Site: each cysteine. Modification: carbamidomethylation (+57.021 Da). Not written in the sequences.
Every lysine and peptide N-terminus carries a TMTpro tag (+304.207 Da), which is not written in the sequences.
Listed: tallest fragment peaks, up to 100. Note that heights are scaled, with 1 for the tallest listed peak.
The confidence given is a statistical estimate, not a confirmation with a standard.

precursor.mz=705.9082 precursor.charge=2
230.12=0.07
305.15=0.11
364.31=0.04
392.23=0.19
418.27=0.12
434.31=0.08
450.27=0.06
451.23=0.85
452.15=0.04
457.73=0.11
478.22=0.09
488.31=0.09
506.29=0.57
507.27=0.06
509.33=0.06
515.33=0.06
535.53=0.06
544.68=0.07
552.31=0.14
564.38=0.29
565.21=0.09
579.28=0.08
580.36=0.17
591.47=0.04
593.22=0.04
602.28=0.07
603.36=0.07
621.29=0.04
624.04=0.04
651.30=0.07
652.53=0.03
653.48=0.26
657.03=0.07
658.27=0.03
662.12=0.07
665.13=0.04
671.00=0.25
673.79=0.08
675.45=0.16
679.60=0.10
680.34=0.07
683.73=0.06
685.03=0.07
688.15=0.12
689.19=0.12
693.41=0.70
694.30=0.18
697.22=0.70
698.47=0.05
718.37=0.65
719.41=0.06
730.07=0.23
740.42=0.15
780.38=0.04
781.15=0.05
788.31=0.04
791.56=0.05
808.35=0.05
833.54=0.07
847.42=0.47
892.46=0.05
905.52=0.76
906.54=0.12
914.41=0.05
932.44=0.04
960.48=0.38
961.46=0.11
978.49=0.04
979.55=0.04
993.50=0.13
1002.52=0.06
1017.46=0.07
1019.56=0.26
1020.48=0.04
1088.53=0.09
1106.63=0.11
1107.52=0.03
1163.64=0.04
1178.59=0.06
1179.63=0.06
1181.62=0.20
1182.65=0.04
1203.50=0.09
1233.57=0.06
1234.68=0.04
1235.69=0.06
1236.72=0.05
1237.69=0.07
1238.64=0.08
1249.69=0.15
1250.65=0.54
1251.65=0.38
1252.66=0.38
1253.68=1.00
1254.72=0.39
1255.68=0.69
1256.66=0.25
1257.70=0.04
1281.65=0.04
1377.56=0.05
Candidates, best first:
1. SNPDELK, very high
Modified residues: only the fixed ones | Monoisotopic mass: 1409.8011 Da | Mass error: +0.5 ppm | Protein: BRCA1-associated protein (BRAP, Q7Z569) | Protein positions: 79-85 | Protein's organism: Homo sapiens | Residues the ladder does not order: none
Ion assignments: 364.31 a1 | 392.23 b1 | 434.31 y1-NH3 | 451.23 y1 | 452.15 y1+i | 478.22 a2 | 488.31 b2-H2O | 506.29 b2 | 507.27 b2+i | 564.38 y2 | 565.21 y2+i | 603.36 b3 | 675.45 y3-H2O | 693.41 y3 | 694.30 y3+i | 697.22 parent-H2O(2+) | 718.37 b4 | 719.41 b4+i | 847.42 b5 | 905.52 y5 | 906.54 y5+i | 960.48 b6 | 961.46 b6+i | 1002.52 y6-NH3 | 1019.56 y6 | 1020.48 y6+i

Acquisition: This one is from Homo sapiens. Proteolysis was carried out with trypsin. Instrument and fragmentation method: Q Exactive HF, CID. Fragments were measured at unit resolution, so match them within 0.5 m/z.